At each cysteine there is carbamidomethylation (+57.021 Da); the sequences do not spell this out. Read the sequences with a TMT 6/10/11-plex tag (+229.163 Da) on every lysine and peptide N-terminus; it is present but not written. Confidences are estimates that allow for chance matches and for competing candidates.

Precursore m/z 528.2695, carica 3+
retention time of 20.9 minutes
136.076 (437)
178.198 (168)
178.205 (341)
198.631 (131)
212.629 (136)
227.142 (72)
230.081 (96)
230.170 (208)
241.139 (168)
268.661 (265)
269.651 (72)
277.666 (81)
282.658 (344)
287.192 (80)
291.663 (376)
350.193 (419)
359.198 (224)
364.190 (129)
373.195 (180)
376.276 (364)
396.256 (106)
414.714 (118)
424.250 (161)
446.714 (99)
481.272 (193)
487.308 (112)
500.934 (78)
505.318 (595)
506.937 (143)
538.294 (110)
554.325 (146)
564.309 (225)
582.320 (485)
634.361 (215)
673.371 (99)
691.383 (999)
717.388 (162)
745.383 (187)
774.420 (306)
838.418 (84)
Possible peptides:
1. GHGTYM[Oxidation]GEEK: 0.99
Elemental formula: C62[13C]8H109N15[15N]2O22S
Protein: Exosome complex component RRP4 (Exosc2, Q8VBV3)
Position in protein: 42-51
Residues the ladder does not order: none
Matched peaks: y4 (691.383), y2 (505.318), b4 (582.320), Imm-Y (136.076), b4++ (291.663), y1 (376.276), b4-H2O++ (282.658), y5-CH4SO (774.420), b4-H2O (564.309), y3 (634.361), whole tag (230.170), b3 (481.272), b5 (745.383), b5++ (373.195), b3++ (241.139), a5 (717.388), b2 (424.250), a4 (554.325), precursor-CH4SO+++ (506.937), b2++ (212.629), b5-H2O++ (364.190), y2-H2O (487.308), a2 (396.256), b6++ (446.714), y4-H2O (673.371), y5 (838.418), b1 (287.192)

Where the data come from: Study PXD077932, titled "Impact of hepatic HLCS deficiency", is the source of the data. Sample organism: Mus musculus. Conditions of this sample: run type: fraction series; material: liver; genotype: Hlcs floxed; time: 24 h fasted; tmt mix: eGFP-injected control and iCre-injected Hlcs liver knockout; fraction: 20. Digestion enzyme: trypsin. The mass spectrometer used was Orbitrap Fusion Lumos, with HCD as the fragmentation method.